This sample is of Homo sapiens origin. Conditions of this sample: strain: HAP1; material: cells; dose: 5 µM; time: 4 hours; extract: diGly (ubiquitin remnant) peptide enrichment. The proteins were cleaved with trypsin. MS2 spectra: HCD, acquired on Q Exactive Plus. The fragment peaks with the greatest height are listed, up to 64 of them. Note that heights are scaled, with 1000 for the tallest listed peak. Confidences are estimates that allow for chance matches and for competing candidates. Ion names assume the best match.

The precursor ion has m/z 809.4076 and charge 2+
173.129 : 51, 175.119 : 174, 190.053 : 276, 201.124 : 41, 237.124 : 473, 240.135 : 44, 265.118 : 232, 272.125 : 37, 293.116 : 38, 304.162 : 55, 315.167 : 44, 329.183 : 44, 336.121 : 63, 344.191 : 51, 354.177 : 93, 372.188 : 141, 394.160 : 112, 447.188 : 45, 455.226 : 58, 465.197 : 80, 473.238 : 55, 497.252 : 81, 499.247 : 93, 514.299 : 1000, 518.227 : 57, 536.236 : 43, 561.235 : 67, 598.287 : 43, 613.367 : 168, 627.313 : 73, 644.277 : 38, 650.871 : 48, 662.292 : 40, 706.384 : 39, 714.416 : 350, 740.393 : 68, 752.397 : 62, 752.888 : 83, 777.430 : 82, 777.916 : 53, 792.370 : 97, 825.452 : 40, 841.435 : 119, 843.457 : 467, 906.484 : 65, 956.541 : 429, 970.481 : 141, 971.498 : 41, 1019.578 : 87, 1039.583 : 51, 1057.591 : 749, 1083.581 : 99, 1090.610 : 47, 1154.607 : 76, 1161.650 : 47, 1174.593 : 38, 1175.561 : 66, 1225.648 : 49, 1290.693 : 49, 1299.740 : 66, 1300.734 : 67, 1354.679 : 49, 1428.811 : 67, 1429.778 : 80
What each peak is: y4 = 514.299, y9 = 1057.591, y7 = 843.457, y8 = 956.541, y6 = 714.416, b1 = 190.053, y1 = 175.119, y5 = 613.367, internal-EK[GG] = 372.188, internal-EK[GG]-H2O = 354.177, b3 = 561.235, y10 isotope = 1300.734, y10 = 1299.740, internal-EK[GG]T-H2O = 455.226, internal-EK[GG]T = 473.238, y2 = 304.162, internal-TV-CO = 173.129, y9-H2O = 1039.583, internal-K[GG]T = 344.191, b4-CH4SO = 598.287, internal-TV = 201.124, y7-H2O = 825.452, b4-H2O = 644.277
Sequence: [Acetyl]-M[Oxidation]EK[GG]TLETVPLER, 99%
Elemental formula: C68H116N18O25S | Calculated mass: 1616.8080 Da | Explained intensity: 58% | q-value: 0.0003 | Protein: Heterogeneous nuclear ribonucleoproteins A2/B1 (HNRNPA2B1, P22626) | Order taken from the database: P9-L10